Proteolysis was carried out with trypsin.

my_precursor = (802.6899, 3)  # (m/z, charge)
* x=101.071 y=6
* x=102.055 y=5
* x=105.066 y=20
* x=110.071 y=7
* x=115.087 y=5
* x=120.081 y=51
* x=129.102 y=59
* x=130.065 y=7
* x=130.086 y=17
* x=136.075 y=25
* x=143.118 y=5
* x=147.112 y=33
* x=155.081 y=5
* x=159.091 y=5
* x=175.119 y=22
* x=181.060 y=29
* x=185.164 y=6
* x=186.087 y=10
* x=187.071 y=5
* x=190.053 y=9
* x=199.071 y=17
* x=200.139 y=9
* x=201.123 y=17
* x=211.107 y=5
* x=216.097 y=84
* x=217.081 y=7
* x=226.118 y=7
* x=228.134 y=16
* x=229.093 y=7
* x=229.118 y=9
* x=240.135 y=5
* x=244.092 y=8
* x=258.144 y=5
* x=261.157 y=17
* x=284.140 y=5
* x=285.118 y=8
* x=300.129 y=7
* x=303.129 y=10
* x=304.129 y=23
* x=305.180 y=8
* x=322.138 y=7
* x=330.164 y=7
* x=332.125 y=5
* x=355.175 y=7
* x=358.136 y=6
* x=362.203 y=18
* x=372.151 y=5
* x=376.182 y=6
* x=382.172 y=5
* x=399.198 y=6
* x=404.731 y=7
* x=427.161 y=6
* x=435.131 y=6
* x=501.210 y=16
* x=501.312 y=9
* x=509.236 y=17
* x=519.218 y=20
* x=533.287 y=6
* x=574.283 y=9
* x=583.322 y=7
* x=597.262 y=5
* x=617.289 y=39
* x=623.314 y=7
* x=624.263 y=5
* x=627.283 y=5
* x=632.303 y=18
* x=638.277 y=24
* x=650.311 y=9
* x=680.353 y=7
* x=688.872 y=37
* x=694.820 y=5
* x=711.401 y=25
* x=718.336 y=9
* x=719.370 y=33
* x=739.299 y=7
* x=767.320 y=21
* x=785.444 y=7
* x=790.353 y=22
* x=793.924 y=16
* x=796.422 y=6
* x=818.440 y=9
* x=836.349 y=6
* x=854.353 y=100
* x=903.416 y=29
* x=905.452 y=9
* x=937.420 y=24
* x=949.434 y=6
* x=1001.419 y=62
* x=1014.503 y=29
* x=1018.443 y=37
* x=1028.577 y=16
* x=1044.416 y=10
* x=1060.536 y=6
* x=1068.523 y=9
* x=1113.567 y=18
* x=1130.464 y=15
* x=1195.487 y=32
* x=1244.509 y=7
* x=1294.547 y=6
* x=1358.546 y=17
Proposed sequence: SQSSFLGGGQVNNEFSEKM[+15.9949]SQE
P(correct): 0.99
Next best: none
Molecular formula: C99H152N28O40S; Calculated mass: 2405.0441 Da; Precursor error: +1.6 ppm; Explained intensity: 41%; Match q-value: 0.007; Cleavage: one end was not made by the enzyme; Order taken from the database: S1-Q2, S4-L6, G7-Q10, K18-E22
Fragment ions:
y5	638.277
y6	767.320
y7	854.353
y8	1001.419
y8++	501.210
y9	1130.464
y10	1244.509
y11	1358.546
b2	216.097
b3	303.129
b6	650.311
b10	949.434
y5-CH4SO	574.283
y7-CH4SO	790.353
y7-H2O	836.349
y8-CH4SO	937.420
y11-CH4SO	1294.547
b2-NH3	199.071
b3-H2O	285.118
b4-H2O	372.151
b5-H2O	519.218
b6-H2O	632.303
LGG internal	228.134
GGGQ internal	300.129
SSF-H2O internal	304.129
SSF internal	322.138
NNE internal	358.136
GQVN internal	399.198
Imm-Q	101.071
Imm-E	102.055
Imm-F	120.081